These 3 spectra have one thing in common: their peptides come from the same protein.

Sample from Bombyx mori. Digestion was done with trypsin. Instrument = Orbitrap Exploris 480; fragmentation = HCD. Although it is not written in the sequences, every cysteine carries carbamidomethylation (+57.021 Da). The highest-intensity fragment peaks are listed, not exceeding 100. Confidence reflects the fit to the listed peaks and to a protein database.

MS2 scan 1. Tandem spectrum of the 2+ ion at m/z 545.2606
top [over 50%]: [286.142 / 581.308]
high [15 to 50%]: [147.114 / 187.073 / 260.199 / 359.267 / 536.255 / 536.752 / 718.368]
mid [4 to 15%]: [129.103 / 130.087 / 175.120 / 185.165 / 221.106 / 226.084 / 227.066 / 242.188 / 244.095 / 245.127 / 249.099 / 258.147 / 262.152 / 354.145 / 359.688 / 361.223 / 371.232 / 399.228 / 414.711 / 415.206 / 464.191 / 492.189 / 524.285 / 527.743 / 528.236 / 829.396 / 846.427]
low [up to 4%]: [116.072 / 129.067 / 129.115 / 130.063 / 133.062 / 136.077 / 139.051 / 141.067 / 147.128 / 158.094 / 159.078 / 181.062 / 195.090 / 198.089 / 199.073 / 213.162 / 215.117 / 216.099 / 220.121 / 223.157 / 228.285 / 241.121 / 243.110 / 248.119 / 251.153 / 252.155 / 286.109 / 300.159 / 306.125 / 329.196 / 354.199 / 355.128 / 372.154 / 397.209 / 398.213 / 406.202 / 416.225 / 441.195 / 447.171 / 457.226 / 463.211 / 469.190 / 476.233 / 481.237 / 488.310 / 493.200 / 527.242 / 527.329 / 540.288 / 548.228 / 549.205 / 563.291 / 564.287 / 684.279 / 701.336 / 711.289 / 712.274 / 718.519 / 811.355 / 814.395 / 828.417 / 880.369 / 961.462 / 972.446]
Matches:
1) QDQHGYVSR - 0.99
Explained peaks:
  175.120 y_1
  262.152 y_2
  361.223 y_3
  524.285 y_4
  581.308 y_5
  718.368 y_6
  359.688 y_6++
  846.427 y_7
  961.462 y_8
  481.237 y_8++
  244.095 b_2
  372.154 b_3
  158.094 y_1-NH3
  245.127 y_2-NH3
  564.287 y_5-NH3
  701.336 y_6-NH3
  828.417 y_7-H2O
  829.396 y_7-NH3
  414.711 y_7-H2O++
  415.206 y_7-NH3++
  226.084 b_2-H2O
  227.066 b_2-NH3
  354.145 b_3-H2O
  355.128 b_3-NH3
  492.189 b_4-NH3
  548.228 b_5-H2O
  549.205 b_5-NH3
  711.289 b_6-H2O
  712.274 b_6-NH3
  216.099 a_2
  536.255 parent-H2O++
  536.752 parent-NH3++
  195.090 int HG
  457.226 int HGYV
  129.115 imm R
  136.077 imm Y

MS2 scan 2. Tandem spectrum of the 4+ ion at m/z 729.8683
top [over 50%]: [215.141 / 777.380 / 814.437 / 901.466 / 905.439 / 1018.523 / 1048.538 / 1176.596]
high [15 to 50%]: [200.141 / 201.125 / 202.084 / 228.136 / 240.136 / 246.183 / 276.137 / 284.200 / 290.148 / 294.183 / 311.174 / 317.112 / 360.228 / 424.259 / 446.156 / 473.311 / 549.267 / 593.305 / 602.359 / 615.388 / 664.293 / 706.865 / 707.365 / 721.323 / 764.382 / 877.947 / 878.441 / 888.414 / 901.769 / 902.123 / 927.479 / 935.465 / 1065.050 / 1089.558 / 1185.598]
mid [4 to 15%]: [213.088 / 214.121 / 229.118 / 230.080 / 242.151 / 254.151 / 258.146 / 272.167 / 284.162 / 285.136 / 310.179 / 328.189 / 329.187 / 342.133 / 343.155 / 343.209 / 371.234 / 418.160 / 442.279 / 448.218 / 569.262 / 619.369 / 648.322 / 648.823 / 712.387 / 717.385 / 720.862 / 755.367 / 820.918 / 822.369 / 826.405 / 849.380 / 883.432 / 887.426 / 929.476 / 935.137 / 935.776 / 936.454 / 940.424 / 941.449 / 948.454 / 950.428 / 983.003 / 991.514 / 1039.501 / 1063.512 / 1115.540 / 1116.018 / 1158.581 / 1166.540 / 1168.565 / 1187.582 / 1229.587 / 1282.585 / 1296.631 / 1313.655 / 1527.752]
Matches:
1) ITSNDEKFQVNIDVQHFSPDEINVK - 0.99
Explained peaks:
  246.183 y_2
  360.228 y_3
  473.311 y_4
  602.359 y_5
  717.385 y_6
  814.437 y_7
  901.466 y_8
  1048.538 y_9
  1185.598 y_10
  593.305 y_10++
  1313.655 y_11
  706.865 y_12++
  1527.752 y_13
  764.382 y_13++
  820.918 y_14++
  877.947 y_15++
  927.479 y_16++
  991.514 y_17++
  1065.050 y_18++
  935.137 y_24+++
  215.141 b_2
  935.465 b_8
  1063.512 b_9
  1168.565 y_10-NH3
  1296.631 y_11-NH3
  648.322 y_11-H2O++
  648.823 y_11-NH3++
  755.367 y_13-H2O++
  983.003 y_17-NH3++
  284.162 b_3-H2O
  317.112 int SND
  328.189 int IDV
  342.133 int PDE
  418.160 int TSND
  446.156 int SNDE
  569.262 int PDEIN
  707.365 y_12++ iso1
  878.441 y_15++ iso1

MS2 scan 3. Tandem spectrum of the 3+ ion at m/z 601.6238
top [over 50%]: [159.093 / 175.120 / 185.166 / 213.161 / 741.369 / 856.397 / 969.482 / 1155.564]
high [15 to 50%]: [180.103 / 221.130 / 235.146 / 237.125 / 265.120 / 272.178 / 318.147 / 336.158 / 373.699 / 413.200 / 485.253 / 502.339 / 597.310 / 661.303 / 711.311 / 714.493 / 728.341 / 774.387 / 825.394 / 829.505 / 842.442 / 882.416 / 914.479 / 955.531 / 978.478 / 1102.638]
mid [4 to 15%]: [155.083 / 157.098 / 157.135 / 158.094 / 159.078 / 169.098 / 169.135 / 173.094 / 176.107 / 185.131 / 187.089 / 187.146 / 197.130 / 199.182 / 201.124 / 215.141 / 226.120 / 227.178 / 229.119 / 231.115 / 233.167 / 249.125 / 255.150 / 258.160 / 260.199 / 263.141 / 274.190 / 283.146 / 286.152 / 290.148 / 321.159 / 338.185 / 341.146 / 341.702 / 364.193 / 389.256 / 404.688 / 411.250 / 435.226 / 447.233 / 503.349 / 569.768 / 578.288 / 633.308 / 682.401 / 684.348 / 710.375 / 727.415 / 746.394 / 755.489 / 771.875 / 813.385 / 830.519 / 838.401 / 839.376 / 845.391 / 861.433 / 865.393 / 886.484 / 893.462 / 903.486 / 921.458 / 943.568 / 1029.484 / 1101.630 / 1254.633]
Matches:
1) LM[Oxidation]DRELFGPQDFYR - 0.99
Explained peaks:
  175.120 y_1
  338.185 y_2
  485.253 y_3
  728.341 y_5
  825.394 y_6
  413.200 y_6++
  882.416 y_7
  1029.484 y_8
  771.875 y_12++
  845.391 y_13++
  661.303 b_5
  774.387 b_6
  921.458 b_7
  978.478 b_8
  158.094 y_1-NH3
  321.159 y_2-NH3
  711.311 y_5-NH3
  404.688 y_6-NH3++
  865.393 y_7-NH3
  197.130 b_2-CH4SO
  914.479 b_8-CH4SO
  633.308 a_5
  746.394 a_6
  893.462 a_7
  341.146 int PQD
Likely interfering peptide: VGTNDIVLTLR (2+, m/z 600.85): b_2 157.098, y_3 389.256, y_4 502.339, y_6 714.493, y_8 943.568, y_10 1101.630

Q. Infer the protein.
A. SHSP domain-containing protein (101736652, A0A8R1WFA8).

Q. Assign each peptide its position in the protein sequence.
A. LMDRELFGPQDFYR (16-29), ITSNDEKFQVNIDVQHFSPDEINVK (95-119), QDQHGYVSR (135-143).

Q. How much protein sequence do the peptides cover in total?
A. The coverage comes to 48 of 210 residues, or 23%.